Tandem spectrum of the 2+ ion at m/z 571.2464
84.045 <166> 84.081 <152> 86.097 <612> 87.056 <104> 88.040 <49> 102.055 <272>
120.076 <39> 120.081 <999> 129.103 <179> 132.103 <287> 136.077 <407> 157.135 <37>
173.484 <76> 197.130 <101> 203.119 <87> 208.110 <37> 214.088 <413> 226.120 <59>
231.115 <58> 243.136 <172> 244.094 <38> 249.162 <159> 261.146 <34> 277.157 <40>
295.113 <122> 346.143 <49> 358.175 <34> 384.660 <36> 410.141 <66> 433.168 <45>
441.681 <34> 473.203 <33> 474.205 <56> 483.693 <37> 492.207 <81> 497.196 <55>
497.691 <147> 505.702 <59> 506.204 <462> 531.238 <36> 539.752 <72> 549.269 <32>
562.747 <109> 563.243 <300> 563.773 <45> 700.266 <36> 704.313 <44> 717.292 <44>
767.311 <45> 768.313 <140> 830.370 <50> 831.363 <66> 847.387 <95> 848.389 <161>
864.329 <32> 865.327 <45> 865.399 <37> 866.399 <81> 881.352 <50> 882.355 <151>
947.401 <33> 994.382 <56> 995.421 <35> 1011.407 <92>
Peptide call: FM[+15.9949]DKNDNEL (confident, 99%)
Mods: oxidation on M2
Mass error: +2.2 ppm
Explained intensity: 45%
Stretches of unproven order: F1-M2, K4-D6
Fragment ions: 84.045 is Imm-E-18, 84.081 is Imm-K-17, 86.097 is Imm-L/I, 87.056 is Imm-N, 88.040 is Imm-D, 102.055 is Imm-E, 120.081 is Imm-F, 132.103 is y1, 231.115 is b2-64, 243.136 is y2-18, 261.146 is y2, 295.113 is b2, 346.143 is b3-64, 358.175 is internal DKN, 410.141 is b3, 473.203 is internal DKND, 505.702 is b8(2+), 767.311 is b6, 847.387 is y7, 864.329 is b7-17, 881.352 is b7

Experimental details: The specimen is from Homo sapiens. Recorded for this sample: run type: fraction series; strain: SK-N-MC expressing HLA-A*02:01; material: cells; health: Ewing sarcoma; treatment: interferon gamma; dose: 100 IU/mL; time: 24 h; extract: HLA class I peptides (bb7.2 immunoprecipitation); fraction: 4. Protease treatment was omitted before the peptides were measured. Spectra from Orbitrap Fusion, fragmentation method HCD.